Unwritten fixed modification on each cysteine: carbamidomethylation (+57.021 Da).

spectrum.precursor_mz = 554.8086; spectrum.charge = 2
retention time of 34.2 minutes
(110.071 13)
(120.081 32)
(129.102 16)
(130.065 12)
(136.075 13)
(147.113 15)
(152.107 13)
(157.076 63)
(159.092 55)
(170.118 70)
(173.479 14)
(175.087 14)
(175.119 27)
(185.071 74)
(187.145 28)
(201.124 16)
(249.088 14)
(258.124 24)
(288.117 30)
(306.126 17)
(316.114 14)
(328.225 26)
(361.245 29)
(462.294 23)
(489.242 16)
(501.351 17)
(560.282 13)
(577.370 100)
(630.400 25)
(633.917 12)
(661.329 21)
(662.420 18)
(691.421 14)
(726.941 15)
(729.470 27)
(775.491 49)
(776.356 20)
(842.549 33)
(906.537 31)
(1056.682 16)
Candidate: WM[Oxidation]LSLTK[hydroxyisobutyryl]K (confidence 60%); W[Oxidation]MLSLTK[hydroxyisobutyryl]K (confidence 30%)
Same sequence; the site is what is uncertain.
Protein: 2',3'-cyclic-nucleotide 3'-phosphodiesterase (Cnp, P16330)
Location: 379-386
Measured neutral mass: 1107.603 Da
Explained peaks (first sequence):
- Imm-W, 159.092
- y6, 775.491
- y2, 361.245
- y3, 462.294
- a2, 306.126
- y1-H2O, 129.102
- y1, 147.113
- b2-H2O, 316.114

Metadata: The sample derives from Mus musculus. Brain tissue lysed in 8 M urea, reduced, alkylated, trypsin digested; lactylpeptides enriched with pan anti-lactyllysine antibody beads; nanoLC (EASY-nLC 1000, 15 cm C18) on Q Exactive Plus, DDA top 12. enzyme=trypsin. Fragmentation: HCD; instrument: Q Exactive Plus.